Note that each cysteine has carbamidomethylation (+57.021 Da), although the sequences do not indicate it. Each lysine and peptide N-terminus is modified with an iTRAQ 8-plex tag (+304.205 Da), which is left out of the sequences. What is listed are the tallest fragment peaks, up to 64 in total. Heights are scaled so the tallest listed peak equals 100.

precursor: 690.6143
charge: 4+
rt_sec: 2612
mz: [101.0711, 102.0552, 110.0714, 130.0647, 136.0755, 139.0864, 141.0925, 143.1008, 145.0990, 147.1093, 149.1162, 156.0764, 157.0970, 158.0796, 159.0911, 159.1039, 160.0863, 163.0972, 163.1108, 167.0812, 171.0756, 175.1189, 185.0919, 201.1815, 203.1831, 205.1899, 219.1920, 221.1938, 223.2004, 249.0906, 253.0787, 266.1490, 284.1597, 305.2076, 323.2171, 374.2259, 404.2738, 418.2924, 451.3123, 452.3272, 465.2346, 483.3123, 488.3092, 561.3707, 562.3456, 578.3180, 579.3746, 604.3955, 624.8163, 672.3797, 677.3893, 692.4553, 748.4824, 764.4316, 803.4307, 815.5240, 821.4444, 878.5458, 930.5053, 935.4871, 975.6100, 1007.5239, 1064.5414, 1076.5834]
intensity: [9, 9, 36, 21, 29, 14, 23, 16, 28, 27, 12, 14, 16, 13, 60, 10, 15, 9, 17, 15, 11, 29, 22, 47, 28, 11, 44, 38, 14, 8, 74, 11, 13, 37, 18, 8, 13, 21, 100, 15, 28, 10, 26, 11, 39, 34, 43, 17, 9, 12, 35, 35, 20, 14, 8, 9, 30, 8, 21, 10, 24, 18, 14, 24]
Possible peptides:
1. CIVSGWGTTSEGGSTPSVLQK [99%]
Mods: only the fixed ones
Molecular formula: C105[13C]14H195N31[15N]2O39S
Theoretical neutral mass: 2758.4421 Da
Intensity explained: 41%
Bond coverage: 12 of 20
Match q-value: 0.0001
Measured neutral mass: 2758.428 Da
Stretches of unproven order: T8-T15, S17-V18
Peak identities: imm(Q) 101.0711 | imm(E) 102.0552 | imm(W) 159.0911 | PSV-H2O internal 266.1490 | PSV internal 284.1597 | whole tag 305.2076 | y1 451.3123 | b1 465.2346 | y6++ 488.3092 | y2-NH3 562.3456 | b2 578.3180 | y2 579.3746 | b3 677.3893 | y3 692.4553 | b4 764.4316 | b5-H2O 803.4307 | b5 821.4444 | y5 878.5458 | y6 975.6100 | b6 1007.5239 | b7 1064.5414

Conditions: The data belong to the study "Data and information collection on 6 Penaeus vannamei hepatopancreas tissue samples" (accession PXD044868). Taxonomy: Penaeus vannamei. Experimental condition: material: hepatopancreas; treatment: white spot syndrome virus infection; time: 12 h post infection. Digestion: trypsin. The mass spectrometer used for acquisition was Q Exactive HF.